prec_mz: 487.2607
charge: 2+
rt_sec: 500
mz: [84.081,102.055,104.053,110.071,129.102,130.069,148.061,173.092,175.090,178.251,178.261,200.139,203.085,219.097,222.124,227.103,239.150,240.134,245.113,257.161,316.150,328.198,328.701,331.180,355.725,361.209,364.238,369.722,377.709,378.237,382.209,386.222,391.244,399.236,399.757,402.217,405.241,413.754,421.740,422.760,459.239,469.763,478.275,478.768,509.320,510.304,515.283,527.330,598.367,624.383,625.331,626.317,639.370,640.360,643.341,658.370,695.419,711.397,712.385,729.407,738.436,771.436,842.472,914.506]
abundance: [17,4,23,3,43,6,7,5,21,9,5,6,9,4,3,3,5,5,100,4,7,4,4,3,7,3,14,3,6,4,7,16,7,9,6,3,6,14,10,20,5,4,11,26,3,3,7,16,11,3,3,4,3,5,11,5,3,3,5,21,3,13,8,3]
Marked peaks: y1 (148.061), y2 (245.113), y3 (316.150), y5 (515.283), y6 (643.341), y7 (771.436), y7²⁺ (386.222), y8 (842.472), y8²⁺ (421.740), b2 (203.085), b3 (331.180), b4 (459.239), b6 (658.370), b7 (729.407), y2-H2O (227.103), y6-H2O (625.331), y6-NH3 (626.317), y7-NH3²⁺ (377.709), b6-H2O (640.360), b7-H2O (711.397), b7-NH3 (712.385), a2 (175.090), int. AK (200.139), int. AAP (240.134), int. KQ (257.161), int. AKQ (328.198), int. QKAA (399.236), imm K-NH3 (84.081), imm E (102.055), imm M (104.053)
Hits:
#1 MAKQKAAPE, 99%
Modified residues: none | Elemental formula: C41H72N12O13S | Theoretical neutral mass: 972.5063 Da | Error: +0.6 ppm | Organism: Homo sapiens

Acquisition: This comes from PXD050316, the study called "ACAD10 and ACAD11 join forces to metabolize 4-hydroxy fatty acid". The sample was sourced from Homo sapiens. The digest was prepared with Glu-C. Setup: Orbitrap Fusion Lumos, HCD.